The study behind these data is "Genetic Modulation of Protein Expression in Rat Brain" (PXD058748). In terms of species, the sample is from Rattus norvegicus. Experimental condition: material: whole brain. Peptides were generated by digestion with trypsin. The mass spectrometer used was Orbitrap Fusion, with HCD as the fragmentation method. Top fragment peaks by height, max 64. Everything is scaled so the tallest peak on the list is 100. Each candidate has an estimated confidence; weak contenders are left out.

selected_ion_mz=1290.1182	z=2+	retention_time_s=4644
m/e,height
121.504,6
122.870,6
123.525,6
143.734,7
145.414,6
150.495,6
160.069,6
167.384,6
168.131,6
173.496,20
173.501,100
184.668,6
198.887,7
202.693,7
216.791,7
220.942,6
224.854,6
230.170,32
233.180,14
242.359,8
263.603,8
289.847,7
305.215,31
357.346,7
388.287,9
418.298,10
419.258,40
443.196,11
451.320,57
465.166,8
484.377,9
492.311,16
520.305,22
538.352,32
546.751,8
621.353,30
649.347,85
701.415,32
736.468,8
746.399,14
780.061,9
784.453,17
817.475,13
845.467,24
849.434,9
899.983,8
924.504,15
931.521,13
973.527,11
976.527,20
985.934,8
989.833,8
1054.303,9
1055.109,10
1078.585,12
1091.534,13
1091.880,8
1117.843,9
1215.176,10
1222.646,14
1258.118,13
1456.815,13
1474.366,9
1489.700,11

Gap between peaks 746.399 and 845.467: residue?
The residue matching the gap of 99.068 is valine (V), residue mass 99.068.

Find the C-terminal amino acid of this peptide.
Lysine, i.e. K.

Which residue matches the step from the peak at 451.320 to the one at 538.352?
Delta = 87.032; match: serine (S) (residue mass 87.032).

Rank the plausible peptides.
[TMTpro]-NTEPVMDSDGSFFM[Oxidation]YSK[TMTpro]
ID confidence: 0.95

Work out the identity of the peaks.
451.320 → y1+
538.352 → y2+
701.415 → y3+
419.258 → b1+
520.305 → b2+
649.347 → b3+
746.399 → b4+
845.467 → b5+
1091.534 → b7+
784.453 → y4-CH4SO+
931.521 → y5-CH4SO+
1078.585 → y6-CH4SO+
1222.646 → y8-CH4SO+
492.311 → a2+
621.353 → a3+
817.475 → a5+
1258.118 → precursor-CH4SO++
443.196 → int(PVMD)
305.215 → intact tag

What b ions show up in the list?
b1, b2, b3, b4, b5 and b7.

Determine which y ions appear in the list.
y1, y2 and y3.